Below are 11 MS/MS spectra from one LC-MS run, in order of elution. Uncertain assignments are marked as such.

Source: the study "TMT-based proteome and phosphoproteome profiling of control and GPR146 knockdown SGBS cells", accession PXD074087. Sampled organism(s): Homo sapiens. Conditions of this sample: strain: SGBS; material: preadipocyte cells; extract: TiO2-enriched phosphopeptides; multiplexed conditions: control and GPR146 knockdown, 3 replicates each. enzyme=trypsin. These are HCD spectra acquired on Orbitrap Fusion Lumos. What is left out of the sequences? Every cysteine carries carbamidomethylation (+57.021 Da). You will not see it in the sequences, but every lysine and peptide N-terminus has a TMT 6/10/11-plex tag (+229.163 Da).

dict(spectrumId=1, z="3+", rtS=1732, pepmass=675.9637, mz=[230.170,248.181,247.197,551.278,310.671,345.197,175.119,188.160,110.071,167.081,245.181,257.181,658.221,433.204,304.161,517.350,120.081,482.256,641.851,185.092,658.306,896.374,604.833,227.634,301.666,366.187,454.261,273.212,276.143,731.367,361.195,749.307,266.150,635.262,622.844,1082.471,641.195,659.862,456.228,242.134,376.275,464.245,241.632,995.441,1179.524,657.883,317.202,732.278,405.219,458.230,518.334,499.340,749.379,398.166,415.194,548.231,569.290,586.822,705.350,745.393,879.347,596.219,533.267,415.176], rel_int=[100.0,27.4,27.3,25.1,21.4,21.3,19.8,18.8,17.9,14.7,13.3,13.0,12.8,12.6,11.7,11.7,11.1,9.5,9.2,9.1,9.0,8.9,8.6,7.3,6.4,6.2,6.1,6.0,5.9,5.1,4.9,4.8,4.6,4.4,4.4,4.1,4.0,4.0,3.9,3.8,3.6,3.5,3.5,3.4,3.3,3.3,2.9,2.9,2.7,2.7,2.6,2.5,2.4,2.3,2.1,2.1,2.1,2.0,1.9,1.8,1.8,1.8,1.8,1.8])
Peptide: DHS[Phospho]PTPSVFNSDEER
Est. probability: 80%
Not ruled out: DHSPT[Phospho]PSVFNSDEER (prob. 15%)
The doubt is over which residue is modified.
Protein's organism: Homo sapiens
Neutral mass: 2024.869 Da
Labelled peaks, taking the likeliest candidate: y1 175.119 | y2 304.161 | y3 433.204 | y4 548.231 | y5 635.262 | y6 749.307 | y7 896.374 | y8 995.441 | y9 1082.471 | y10 1179.524 | b1 345.197 | b2 482.256 | b2^2+ 241.632 | y3-H2O 415.194 | y6-NH3 732.278 | y7-NH3 879.347 | b2-H2O 464.245 | b3-H3PO4 551.278 | b3-H3PO4^2+ 276.143 | b5-H3PO4 749.379 | b5-H2O^2+ 415.176 | a1 317.202 | a2 454.261 | immonium H 110.071 | immonium F 120.081 | cleaved tag 230.170

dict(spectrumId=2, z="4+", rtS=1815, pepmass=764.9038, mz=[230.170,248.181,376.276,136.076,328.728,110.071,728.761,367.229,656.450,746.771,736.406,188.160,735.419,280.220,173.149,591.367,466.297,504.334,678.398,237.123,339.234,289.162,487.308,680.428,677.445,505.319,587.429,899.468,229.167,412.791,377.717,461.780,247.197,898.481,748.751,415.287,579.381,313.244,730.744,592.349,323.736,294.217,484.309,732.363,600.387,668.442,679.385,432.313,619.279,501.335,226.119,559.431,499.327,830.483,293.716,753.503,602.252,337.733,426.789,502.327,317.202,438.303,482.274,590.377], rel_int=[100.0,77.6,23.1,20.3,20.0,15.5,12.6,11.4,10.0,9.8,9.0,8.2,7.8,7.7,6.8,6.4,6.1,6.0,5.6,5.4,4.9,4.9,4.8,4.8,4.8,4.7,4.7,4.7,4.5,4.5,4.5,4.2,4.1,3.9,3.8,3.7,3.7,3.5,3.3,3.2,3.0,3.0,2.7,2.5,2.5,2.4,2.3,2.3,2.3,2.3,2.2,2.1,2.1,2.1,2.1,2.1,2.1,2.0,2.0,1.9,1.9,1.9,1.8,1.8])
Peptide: KS[Phospho]PVGKSPPS[Phospho]TGSTYGSSQK
Est. probability: 30%
Not ruled out: KS[Phospho]PVGKSPPSTGS[Phospho]TYGSSQK (prob. 20%); KS[Phospho]PVGKSPPST[Phospho]GSTYGSSQK (prob. 15%); KS[Phospho]PVGKSPPSTGST[Phospho]YGSSQK (prob. 15%)
The doubt is over which residue is modified.
Protein's organism: Homo sapiens
Neutral mass: 3055.586 Da
Labelled peaks, taking the likeliest candidate: y1 376.276 | y2 504.334 | y3 591.367 | y4 678.398 | y5 735.419 | y6 898.481 | b1 587.429 | b1^2+ 294.217 | b2^2+ 377.717 | y2-NH3 487.308 | b2-H3PO4 656.450 | b2-H3PO4^2+ 328.728 | b3-H3PO4 753.503 | b4-H3PO4^2+ 426.789 | b7-H3PO4^2+ 677.445 | a1 559.431 | immonium Y 136.076 | cleaved tag 230.170

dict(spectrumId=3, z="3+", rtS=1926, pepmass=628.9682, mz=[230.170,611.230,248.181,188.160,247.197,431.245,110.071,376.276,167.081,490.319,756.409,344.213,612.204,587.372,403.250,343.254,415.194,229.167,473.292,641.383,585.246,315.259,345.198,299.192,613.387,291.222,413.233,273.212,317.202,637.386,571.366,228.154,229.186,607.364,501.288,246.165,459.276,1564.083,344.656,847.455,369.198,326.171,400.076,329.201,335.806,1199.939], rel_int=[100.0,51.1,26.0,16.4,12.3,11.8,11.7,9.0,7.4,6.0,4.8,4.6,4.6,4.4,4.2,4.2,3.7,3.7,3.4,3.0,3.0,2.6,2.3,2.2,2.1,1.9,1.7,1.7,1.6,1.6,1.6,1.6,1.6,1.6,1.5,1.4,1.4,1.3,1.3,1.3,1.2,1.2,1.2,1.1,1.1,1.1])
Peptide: NSPLDCGSAS[Phospho]PNK
Est. probability: 85%
Not ruled out: NSPLDCGS[Phospho]ASPNK (prob. 15%)
The doubt is over which residue is modified.
Modified residues: phosphorylation on S10
Elemental formula: C69[13C]8H128N19[15N]2O29PS
Protein's organism: Homo sapiens
Neutral mass: 1883.883 Da
Labelled peaks, taking the likeliest candidate: y1 376.276 | y2 490.319 | y3 587.372 | b1 344.213 | b2 431.245 | b4 641.383 | b5 756.409 | y2-NH3 473.292 | b2-H2O 413.233 | a2 403.250 | a4 613.387 | cleaved tag 230.170

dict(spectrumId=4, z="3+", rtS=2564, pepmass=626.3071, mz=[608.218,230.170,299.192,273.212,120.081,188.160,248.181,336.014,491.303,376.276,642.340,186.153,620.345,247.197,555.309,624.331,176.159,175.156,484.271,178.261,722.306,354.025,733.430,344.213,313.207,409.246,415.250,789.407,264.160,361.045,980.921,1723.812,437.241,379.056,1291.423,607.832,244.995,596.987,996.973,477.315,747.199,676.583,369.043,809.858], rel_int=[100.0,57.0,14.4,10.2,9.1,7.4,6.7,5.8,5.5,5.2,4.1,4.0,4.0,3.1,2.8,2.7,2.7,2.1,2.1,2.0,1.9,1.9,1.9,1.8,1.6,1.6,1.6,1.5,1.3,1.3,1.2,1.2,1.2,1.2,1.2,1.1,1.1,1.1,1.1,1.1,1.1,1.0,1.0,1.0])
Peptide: NAS[Phospho]ASFQELEDK
Est. probability: 80%
Not ruled out: NASAS[Phospho]FQELEDK (prob. 5%)
The doubt is over which residue is modified.
Protein's organism: Homo sapiens
Neutral mass: 1875.899 Da
Labelled peaks, taking the likeliest candidate: y1 376.276 | y2 491.303 | y3 620.345 | y4 733.430 | b1 344.213 | b2 415.250 | b3-H3PO4 484.271 | b4-H3PO4 555.309 | b5-H3PO4 642.340 | b5-H2O 722.306 | b6-H3PO4 789.407 | immonium F 120.081 | cleaved tag 230.170

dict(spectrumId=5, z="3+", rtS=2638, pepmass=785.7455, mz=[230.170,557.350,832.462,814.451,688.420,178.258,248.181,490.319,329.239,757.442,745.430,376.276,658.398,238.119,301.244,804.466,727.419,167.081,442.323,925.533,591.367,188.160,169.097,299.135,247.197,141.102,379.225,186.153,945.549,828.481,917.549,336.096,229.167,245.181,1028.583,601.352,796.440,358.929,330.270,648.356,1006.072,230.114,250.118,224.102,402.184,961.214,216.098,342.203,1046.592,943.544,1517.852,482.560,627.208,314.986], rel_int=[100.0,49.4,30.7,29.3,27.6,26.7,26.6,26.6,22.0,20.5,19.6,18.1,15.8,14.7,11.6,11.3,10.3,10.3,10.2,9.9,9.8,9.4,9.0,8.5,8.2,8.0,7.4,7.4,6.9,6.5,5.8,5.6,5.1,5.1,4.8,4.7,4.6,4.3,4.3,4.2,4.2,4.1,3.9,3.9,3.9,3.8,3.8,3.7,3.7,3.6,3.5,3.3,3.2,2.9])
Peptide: VLDTSSLTQSAPAS[Phospho]PTNK
Est. probability: 99%
Modified residues: phosphorylation on S14
Elemental formula: C92[13C]8H170N23[15N]2O37P
Protein's organism: Homo sapiens
Neutral mass: 2354.215 Da
Labelled peaks: y1 376.276 | y2 490.319 | y3 591.367 | y4 688.420 | b1 329.239 | b2 442.323 | b3 557.350 | b4 658.398 | b5 745.430 | b6 832.462 | b7 945.549 | b8 1046.592 | y5-H3PO4 757.442 | y5-H3PO4^2+ 379.225 | y6-H3PO4 828.481 | y7-H3PO4 925.533 | b5-H2O 727.419 | b6-H2O 814.451 | b8-H2O 1028.583 | a1 301.244 | a6 804.466 | a7 917.549 | int(AP-CO) 141.102 | int(AP) 169.097 | int(QS) 216.098 | int(TQ) 230.114 | int(PAS[Phospho]) 336.096 | cleaved tag 230.170

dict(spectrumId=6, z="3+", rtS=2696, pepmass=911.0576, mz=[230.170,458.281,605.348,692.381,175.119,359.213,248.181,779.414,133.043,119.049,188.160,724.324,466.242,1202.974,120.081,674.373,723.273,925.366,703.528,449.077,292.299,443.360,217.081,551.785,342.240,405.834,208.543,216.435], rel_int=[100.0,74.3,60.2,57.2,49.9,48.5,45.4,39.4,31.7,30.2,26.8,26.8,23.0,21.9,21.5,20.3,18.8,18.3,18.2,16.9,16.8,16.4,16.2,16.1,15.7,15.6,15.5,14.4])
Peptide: EVFSSCSSEVVLS[Phospho]GDDEEYQR
Est. probability: 55%
Not ruled out: EVFSSCS[Phospho]SEVVLSGDDEEYQR (prob. 15%); EVFSSCSS[Phospho]EVVLSGDDEEYQR (prob. 15%)
The doubt is over which residue is modified.
Protein's organism: Homo sapiens
Neutral mass: 2730.151 Da
Labelled peaks, taking the likeliest candidate: y1 175.119 | y3 466.242 | y5 724.324 | b1 359.213 | b2 458.281 | b3 605.348 | b4 692.381 | b5 779.414 | b4-H2O 674.373 | int(SE) 217.081 | immonium F 120.081 | immonium C(cam) 133.043 | cleaved tag 230.170

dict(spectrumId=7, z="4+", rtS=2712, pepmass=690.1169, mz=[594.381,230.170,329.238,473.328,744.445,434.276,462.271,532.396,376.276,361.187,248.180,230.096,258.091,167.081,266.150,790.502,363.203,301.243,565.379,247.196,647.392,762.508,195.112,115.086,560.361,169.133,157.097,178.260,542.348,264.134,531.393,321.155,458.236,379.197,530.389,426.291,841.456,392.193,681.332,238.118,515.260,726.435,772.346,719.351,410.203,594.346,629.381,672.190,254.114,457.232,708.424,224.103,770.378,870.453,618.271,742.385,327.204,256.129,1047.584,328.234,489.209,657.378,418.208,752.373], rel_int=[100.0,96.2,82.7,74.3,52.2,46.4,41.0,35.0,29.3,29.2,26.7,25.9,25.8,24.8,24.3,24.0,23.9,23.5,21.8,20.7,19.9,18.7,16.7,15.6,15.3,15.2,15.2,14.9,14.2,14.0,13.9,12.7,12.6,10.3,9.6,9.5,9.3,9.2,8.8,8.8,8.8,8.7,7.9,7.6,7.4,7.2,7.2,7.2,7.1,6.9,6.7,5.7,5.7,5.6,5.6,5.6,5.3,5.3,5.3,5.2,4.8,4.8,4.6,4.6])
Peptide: VPPAPVPCPPPS[Phospho]PGPSAVPSSPK
Est. probability: 70%
Not ruled out: VPPAPVPCPPPSPGPS[Phospho]AVPSSPK (prob. 20%)
The doubt is over which residue is modified.
Protein's organism: Homo sapiens
Neutral mass: 2756.438 Da
Labelled peaks, taking the likeliest candidate: y1 376.276 | y2 473.328 | y3 560.361 | y4 647.392 | y5 744.445 | b1 329.238 | b2 426.291 | b4 594.381 | b6 790.502 | b8 1047.584 | y3-H2O 542.348 | y4-H2O 629.381 | y5-H2O 726.435 | a1 301.243 | a6 762.508 | int(PSA-H2O) 238.118 | int(PSA) 256.129 | int(PPA) 266.150 | int(PPAP) 363.203 | int(PGPSA) 410.203 | int(PPAPV) 462.271 | cleaved tag 230.170

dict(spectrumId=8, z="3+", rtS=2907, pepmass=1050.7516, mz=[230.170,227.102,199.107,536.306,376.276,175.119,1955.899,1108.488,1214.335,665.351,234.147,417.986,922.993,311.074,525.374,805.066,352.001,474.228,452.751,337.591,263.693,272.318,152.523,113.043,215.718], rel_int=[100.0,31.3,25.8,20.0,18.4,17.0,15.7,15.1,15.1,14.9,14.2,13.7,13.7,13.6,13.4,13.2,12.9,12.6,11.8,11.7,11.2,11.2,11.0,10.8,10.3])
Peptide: none found
Neutral mass: 3149.233 Da

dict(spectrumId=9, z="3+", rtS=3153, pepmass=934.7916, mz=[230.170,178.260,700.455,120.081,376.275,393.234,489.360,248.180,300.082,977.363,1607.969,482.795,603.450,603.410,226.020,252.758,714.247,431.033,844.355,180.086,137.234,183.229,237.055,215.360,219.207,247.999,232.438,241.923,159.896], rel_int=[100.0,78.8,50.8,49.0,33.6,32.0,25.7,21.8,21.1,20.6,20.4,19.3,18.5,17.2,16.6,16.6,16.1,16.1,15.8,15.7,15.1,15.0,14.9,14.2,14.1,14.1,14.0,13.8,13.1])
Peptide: unassigned
Neutral mass: 2801.353 Da

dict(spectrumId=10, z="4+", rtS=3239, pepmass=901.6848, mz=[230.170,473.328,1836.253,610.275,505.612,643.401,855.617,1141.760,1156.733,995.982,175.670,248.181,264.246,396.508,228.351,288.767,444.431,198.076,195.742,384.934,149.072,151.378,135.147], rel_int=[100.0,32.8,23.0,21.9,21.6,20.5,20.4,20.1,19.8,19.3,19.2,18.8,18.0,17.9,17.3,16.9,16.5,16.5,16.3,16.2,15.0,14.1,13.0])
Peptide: no reliable match
Neutral mass: 3602.710 Da

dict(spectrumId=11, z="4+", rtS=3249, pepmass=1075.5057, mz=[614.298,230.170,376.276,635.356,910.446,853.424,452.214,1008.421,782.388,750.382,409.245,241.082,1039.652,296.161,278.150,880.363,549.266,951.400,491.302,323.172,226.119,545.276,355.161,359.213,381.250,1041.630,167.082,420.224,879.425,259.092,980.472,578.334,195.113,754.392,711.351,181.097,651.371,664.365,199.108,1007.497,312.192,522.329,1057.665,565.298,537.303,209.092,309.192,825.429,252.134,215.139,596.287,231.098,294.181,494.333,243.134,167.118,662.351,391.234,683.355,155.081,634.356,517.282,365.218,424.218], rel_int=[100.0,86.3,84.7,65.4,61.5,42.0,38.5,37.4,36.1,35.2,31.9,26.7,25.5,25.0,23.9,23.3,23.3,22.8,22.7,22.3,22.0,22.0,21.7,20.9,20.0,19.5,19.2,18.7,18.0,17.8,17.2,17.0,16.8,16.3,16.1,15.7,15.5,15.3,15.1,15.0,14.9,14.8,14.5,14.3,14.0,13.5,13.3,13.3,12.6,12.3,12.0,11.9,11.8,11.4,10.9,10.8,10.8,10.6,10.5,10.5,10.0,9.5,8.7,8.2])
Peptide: EGES[Phospho]PAAGPPPQELVEEEPSAPPTLLEEETEDGSDK
Est. probability: 90%
Modified residues: phosphorylation on S4
Elemental formula: C175[13C]8H287N40[15N]2O74P
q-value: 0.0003
Protein's organism: Homo sapiens
Neutral mass: 4297.994 Da
Labelled peaks: y1 376.276 | y2 491.302 | y3 578.334 | y4 635.356 | y5 750.382 | y6 879.425 | y7 980.472 | b1 359.213 | b3 545.276 | b6 880.363 | b7 951.400 | b8 1008.421 | b4-H3PO4 614.298 | b5-H3PO4 711.351 | b6-H3PO4 782.388 | b7-H3PO4 853.424 | b8-H3PO4 910.446 | b9-H3PO4 1007.497 | a3 517.282 | int(GP) 155.081 | int(PP-CO) 167.118 | int(PT-H2O) 181.097 | int(PP) 195.113 | int(PT) 199.108 | int(TL) 215.139 | int(PQ) 226.119 | int(ET) 231.098 | int(EE-H2O) 241.082 | int(EL) 243.134 | int(GPP) 252.134 | int(EE) 259.092 | int(PPT-H2O) 278.150 | int(PTL-H2O) 294.181 | int(PPT) 296.161 | int(PTL) 312.192 | int(PPQ) 323.172 | int(PQE) 355.161 | int(PPTL) 409.245 | int(PPPQ) 420.224 | int(PPQE) 452.214 | int(PPTLL) 522.329 | int(PPPQE) 549.266 | int(PPQEL) 565.298 | int(PPTLLE) 651.371 | int(PPPQEL) 662.351 | int(PPQELV) 664.365 | cleaved tag 230.170